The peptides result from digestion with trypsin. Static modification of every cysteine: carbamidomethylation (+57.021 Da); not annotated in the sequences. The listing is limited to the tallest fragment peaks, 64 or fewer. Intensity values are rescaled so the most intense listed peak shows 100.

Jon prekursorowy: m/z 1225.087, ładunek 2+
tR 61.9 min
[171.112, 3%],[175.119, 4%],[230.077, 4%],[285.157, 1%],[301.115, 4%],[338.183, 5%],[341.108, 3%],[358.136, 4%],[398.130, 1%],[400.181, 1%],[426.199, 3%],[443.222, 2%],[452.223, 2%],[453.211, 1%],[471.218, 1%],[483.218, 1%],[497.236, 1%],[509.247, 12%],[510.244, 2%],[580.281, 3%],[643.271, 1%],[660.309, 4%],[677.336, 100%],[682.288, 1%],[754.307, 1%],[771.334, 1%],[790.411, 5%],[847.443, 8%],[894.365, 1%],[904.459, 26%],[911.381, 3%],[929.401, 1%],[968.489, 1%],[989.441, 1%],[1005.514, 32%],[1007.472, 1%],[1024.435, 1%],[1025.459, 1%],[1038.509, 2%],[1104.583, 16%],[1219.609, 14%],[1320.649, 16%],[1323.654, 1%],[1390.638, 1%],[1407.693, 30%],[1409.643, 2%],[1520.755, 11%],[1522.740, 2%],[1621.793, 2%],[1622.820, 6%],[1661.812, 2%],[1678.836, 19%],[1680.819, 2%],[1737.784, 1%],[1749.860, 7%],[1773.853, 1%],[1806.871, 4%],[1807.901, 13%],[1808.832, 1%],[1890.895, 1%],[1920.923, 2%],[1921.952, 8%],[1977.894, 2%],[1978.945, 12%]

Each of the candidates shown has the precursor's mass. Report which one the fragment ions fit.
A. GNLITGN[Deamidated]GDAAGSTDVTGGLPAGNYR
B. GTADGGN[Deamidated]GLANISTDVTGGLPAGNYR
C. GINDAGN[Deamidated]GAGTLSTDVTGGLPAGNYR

Choice C, GINDAGN[Deamidated]GAGTLSTDVTGGLPAGNYR.

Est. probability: 98%
Ions assigned: 175.12 [y1]; 338.18 [y2]; 452.22 [y3]; 509.25 [y4]; 580.28 [y5]; 677.34 [y6]; 790.41 [y7]; 847.44 [y8]; 904.46 [y9]; 1005.51 [y10]; 1104.58 [y11]; 1219.61 [y12]; 1320.65 [y13]; 1407.69 [y14]; 1520.76 [y15]; 1621.79 [y16]; 1678.84 [y17]; 1749.86 [y18]; 1806.87 [y19]; 1921.95 [y20]; 1978.95 [y21]; 171.11 [b2]; 285.16 [b3]; 400.18 [b4]; 471.22 [b5]; 643.27 [b7]; 771.33 [b9]; 929.40 [b11]; 660.31 [y6-NH3]; 1390.64 [y14-NH3]; 1661.81 [y17-NH3]; 453.21 [b5-H2O]; 682.29 [b8-H2O]; 754.31 [b9-NH3]; 911.38 [b11-H2O]; 1025.46 [b12-NH3]; 443.22 [a5]; 230.08 [internal-ND]; 301.12 [internal-NDA]; 358.14 [internal-NDAG]